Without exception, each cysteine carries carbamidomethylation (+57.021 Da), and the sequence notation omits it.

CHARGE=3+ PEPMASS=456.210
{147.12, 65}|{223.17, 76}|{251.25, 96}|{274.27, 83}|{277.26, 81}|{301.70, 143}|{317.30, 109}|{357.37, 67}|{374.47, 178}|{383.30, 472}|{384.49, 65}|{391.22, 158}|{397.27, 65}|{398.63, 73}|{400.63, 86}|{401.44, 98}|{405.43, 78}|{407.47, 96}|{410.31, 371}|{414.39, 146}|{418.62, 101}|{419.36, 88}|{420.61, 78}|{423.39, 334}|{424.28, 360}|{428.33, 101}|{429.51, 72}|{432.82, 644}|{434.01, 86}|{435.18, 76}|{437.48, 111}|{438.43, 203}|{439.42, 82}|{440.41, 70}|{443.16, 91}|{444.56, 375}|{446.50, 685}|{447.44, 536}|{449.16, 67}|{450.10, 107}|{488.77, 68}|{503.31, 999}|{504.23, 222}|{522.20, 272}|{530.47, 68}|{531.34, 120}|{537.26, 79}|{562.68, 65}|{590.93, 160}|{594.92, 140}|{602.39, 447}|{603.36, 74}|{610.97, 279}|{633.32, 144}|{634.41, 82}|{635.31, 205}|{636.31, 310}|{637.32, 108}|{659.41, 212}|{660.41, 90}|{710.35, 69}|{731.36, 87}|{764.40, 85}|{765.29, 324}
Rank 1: M[+15.9949]DSTANEVEQVK (very high, 99%)
Mods: oxidation on M1; Matched intensity: 37%; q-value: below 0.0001
Matched peaks: {"147.12": "y1", "503.31": "y4", "602.39": "y5", "301.70": "y5++", "731.36": "y6", "423.39": "y7++", "522.20": "b5", "636.31": "b6", "765.29": "b7", "383.30": "b7++", "432.82": "b8++", "603.36": "y5 iso1", "637.32": "b6 iso1"}

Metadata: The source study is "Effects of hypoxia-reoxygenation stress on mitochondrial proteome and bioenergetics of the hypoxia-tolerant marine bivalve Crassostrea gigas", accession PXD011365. Sampled organism(s): Magallana gigas. Recorded for this sample: material: gill mitochondria; extract: phosphoprotein-enriched mitochondrial proteins. The digestion used trypsin. Low-resolution MS/MS; allow 0.5 m/z on fragment masses.